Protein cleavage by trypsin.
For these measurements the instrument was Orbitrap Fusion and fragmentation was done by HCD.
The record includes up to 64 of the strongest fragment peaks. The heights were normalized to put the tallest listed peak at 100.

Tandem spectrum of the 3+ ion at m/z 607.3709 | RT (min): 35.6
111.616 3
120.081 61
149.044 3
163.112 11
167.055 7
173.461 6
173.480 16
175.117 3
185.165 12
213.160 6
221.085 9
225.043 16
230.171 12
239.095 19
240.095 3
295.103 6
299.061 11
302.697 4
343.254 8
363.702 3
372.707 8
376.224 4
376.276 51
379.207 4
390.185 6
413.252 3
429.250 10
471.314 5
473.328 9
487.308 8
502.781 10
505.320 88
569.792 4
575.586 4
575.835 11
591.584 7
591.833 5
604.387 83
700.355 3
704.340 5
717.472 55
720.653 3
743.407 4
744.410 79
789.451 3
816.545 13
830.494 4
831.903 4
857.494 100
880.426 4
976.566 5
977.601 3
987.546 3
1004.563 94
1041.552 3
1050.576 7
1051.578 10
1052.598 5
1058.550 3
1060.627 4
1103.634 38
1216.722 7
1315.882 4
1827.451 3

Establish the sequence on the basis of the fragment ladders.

The precursor at m/z 607.3709 with charge 3+ has a neutral mass of 1819.091 Da.

y series read C-terminus first; origin at water plus a proton (19.018):
y1 376.276: +357.258 = K(+229.16)
y2 505.320: +129.044 = E
y3 604.387: +99.067 = V
y4 717.472: +113.085 = L/I
y5 816.545: +99.073 = V
Last y ion to whole peptide (MH+): 1003.55 = an unread stretch

b series, reading in from the N-terminus, initial value a proton (1.007):
b1 343.254: +342.247 = L/I with the terminal +229.16
b2 471.314: +128.060 = Q
b? 744.410: +273.096 = a gap that fits C(+57.02) + L/I, or S + W (order open)
b? 857.494: +113.084 = L/I
b? 1004.563: +147.069 = F
b? 1103.634: +99.071 = V
b? 1216.722: +113.088 = L/I
Step from the last b ion to MH+ less water: 585.37 = an unread stretch

From these steps alone: (tmt)-LQ<gap 273.096>LFVLVEK(tmt). Mass does not tell L from I, so L stands for either.

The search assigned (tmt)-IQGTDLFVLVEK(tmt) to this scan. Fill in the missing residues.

273.096: GTD, 273.096 by calculation
The peptide's calculated mass is 1819.086 Da.

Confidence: very strong, 99%
Fragment annotation: 120.081 = imm F, 185.165 = VL-CO internal, 213.160 = VL internal, 230.171 = intact tag, 302.697 = y3(2+), 343.254 = b1, 376.276 = y1, 471.314 = b2, 487.308 = y2-H2O, 505.320 = y2, 604.387 = y3, 717.472 = y4, 744.410 = b5, 816.545 = y5, 857.494 = b6, 976.566 = a7, 1004.563 = b7, 1103.634 = b8, 1216.722 = b9